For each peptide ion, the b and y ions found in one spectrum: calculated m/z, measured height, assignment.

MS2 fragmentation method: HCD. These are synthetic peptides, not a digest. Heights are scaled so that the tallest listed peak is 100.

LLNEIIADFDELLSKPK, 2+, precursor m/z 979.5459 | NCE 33
(147.113 : 19) = y(1)
(227.175 : 32) = b(2)
(244.166 : 47) = y(2)
(341.218 : 37) = b(3)
(372.261 : 8) = y(3)
(459.293 : 18) = y(4)
(470.261 : 100) = b(4)
(572.377 : 16) = y(5)
(583.345 : 28) = b(5)
(685.461 : 6) = y(6)
(814.503 : 8) = y(7)
(929.530 : 17) = y(8)
(1076.599 : 24) = y(9)
(1191.626 : 33) = y(10)
(1262.663 : 68) = y(11)
(1375.747 : 64) = y(12)
(1488.831 : 9) = y(13)

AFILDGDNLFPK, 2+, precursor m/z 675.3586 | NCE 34
(147.113 : 7) = y(1)
(219.113 : 100) = b(2)
(244.166 : 53) = y(2)
(332.197 : 37) = b(3)
(391.234 : 25) = y(3)
(445.281 : 2) = b(4)
(504.318 : 4) = y(4)
(560.308 : 1) = b(5)
(618.361 : 9) = y(5)
(733.388 : 3) = y(6)
(790.409 : 31) = y(7)
(846.399 : 1) = b(8)
(905.436 : 76) = y(8)
(959.483 : 3) = b(9)
(1018.520 : 79) = y(9)
(1131.604 : 22) = y(10)

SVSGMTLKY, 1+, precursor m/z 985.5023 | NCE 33
(187.108 : 20) = b(2)
(274.140 : 6) = b(3)
(310.176 : 100) = y(2)
(331.161 : 20) = b(4)
(423.260 : 29) = y(3)
(462.202 : 16) = b(5)
(524.308 : 31) = y(4)
(563.249 : 40) = b(6)
(655.348 : 8) = y(5)
(676.333 : 18) = b(7)
(712.370 : 12) = y(6)
(799.402 : 35) = y(7)
(804.428 : 9) = b(8)
(898.470 : 4) = y(8)

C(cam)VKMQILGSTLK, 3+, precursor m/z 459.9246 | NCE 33
(147.113 : 30) = y(1)
(260.106 : 17) = b(2)
(260.197 : 19) = y(2)
(309.695 : 4) = y(6)(2+)
(324.154 : 6) = b(5)(2+)
(361.245 : 14) = y(3)
(380.696 : 3) = b(6)(2+)
(388.201 : 13) = b(3)
(430.266 : 2) = y(8)(2+)
(448.277 : 11) = y(4)
(505.298 : 100) = y(5)
(519.242 : 16) = b(4)
(559.834 : 5) = y(10)(2+)
(609.368 : 1) = y(11)(2+)
(618.382 : 69) = y(6)
(647.300 : 51) = b(5)
(731.466 : 10) = y(7)
(760.384 : 21) = b(6)
(859.525 : 3) = y(8)
(990.565 : 3) = y(9)

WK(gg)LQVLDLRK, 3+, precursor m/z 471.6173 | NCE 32
(147.113 : 3) = y(1)
(208.653 : 7) = y(3)(2+)
(266.166 : 4) = y(4)(2+)
(271.658 : 4) = b(3)(2+)
(303.214 : 5) = y(2)
(322.708 : 16) = y(5)(2+)
(335.687 : 7) = b(4)(2+)
(372.242 : 3) = y(6)(2+)
(385.221 : 4) = b(5)(2+)
(416.298 : 68) = y(3)
(429.224 : 12) = b(2)
(436.272 : 3) = y(7)(2+)
(492.814 : 12) = y(8)(2+)
(531.325 : 100) = y(4)
(542.309 : 12) = b(3)
(613.883 : 9) = y(9)(2+)
(644.409 : 72) = y(5)
(670.367 : 28) = b(4)
(743.477 : 27) = y(6)
(769.436 : 18) = b(5)
(871.536 : 7) = y(7)
(984.620 : 5) = y(8)

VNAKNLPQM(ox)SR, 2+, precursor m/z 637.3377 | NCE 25
(495.263 : 17) = y(8)(2+)
(530.782 : 33) = y(9)(2+)
(587.803 : 17) = y(10)(2+)
(634.298 : 100) = y(5)
(640.378 : 33) = b(6)
(747.382 : 17) = y(6)
(861.425 : 67) = y(7)